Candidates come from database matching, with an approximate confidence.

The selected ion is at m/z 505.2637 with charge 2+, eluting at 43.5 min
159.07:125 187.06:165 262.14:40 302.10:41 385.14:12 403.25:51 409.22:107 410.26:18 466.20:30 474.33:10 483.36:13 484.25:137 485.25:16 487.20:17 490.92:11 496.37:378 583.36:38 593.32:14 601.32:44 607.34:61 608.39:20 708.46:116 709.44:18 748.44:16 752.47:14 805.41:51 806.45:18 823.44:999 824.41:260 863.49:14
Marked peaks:
ion	m/z
y(2) +DK	262.14
y(3) +F	409.22
y(5) +VV	607.34
y(6) +T	708.46
y(7) +D	823.44
b(2) +SV	187.06
b(3) +D	302.10
b(4) +T	403.25
b(6) +VV	601.32
b(7) +F	748.44
y(7)-H2O	805.41
b(4)-H2O	385.14
b(5)-H2O	484.25
b(6)-H2O	583.36
a(2)	159.07
parent-H2O++	496.37
y(3) isotope	410.26
y(5) isotope	608.39
y(6) isotope	709.44
y(7) isotope	824.41
Rank 1: SVDTVVFDK (firm)
Modifications: none
Calculated mass: 1008.5128 Da
Precursor error: +0.1 ppm
Matched intensity: 94%
Backbone bonds with an ion: 5 of 8
Neutral mass: 1008.513 Da
Stretches of unproven order: S1-V2, D8-K9

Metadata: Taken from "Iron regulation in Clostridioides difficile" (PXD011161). The sample derives from Clostridioides difficile 050-P50-2011. Conditions of this sample: material: cells (cytoplasmic proteome); genotype: wild type; treatment: low iron; dose: 0.2 µM iron; time: exponential growth phase; medium: Clostridium difficile minimal medium (CDMM). The digest was prepared with trypsin. The instrument in this experiment was LTQ Orbitrap Elite; ions were fragmented by CID. The fragment scans are low resolution (about ±0.5 m/z).